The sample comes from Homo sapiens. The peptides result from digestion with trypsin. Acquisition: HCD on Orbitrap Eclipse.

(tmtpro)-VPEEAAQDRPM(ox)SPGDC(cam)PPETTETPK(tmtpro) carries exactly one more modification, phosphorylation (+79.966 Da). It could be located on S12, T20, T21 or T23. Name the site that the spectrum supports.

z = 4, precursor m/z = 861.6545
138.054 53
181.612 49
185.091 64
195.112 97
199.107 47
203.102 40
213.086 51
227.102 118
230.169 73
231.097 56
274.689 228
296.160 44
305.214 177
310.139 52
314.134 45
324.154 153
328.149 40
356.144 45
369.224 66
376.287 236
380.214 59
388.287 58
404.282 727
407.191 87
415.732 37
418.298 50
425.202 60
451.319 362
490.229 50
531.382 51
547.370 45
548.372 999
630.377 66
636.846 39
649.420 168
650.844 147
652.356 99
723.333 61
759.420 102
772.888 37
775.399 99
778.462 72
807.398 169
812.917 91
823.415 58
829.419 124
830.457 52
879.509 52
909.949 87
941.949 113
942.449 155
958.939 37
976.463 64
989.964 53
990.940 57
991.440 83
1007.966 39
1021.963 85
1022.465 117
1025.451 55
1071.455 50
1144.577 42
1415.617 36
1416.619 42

A modification at S12 accounts for y9 2+ at 652.356 and b15 2+ at 990.940, whereas one at T20 does not. With the modification on S12 there is a fit to y9 2+ at 652.356, y5 at 879.509 and b15 2+ at 990.940; with it on T21 there is not. The ion evidence from y3 at 649.420, y9 2+ at 652.356 and y4 at 778.462 matches a modified S12 and not a modification on T23. The modified residue is S12: (tmtpro)-VPEEAAQDRPM(ox)S(ph)PGDC(cam)PPETTETPK(tmtpro).

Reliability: 99%
Interpreted peaks:
451.319,y1
548.372,y2
274.689,y2 2+
649.420,y3
778.462,y4
879.509,y5
652.356,y9 2+
404.282,b1
630.377,b3
759.420,b4
830.457,b5
1144.577,b8
650.844,b9 2+
772.888,b11 2+
990.940,b15 2+
807.398,b12-H3PO4 2+
941.949,b15-H3PO4 2+
1021.963,b16-H3PO4 2+
376.287,a1
185.091,int. TT-H2O
195.112,int. PP
199.107,int. TP
203.102,int. TT
213.086,int. ET-H2O
227.102,int. PE
231.097,int. ET
310.139,int. PET-H2O
324.154,int. PPE
328.149,int. PET
356.144,int. PEE
425.202,int. PPET
305.214,intact tag
942.449,b15-H3PO4 2+ isotope
991.440,b15 2+ isotope
1022.465,b16-H3PO4 2+ isotope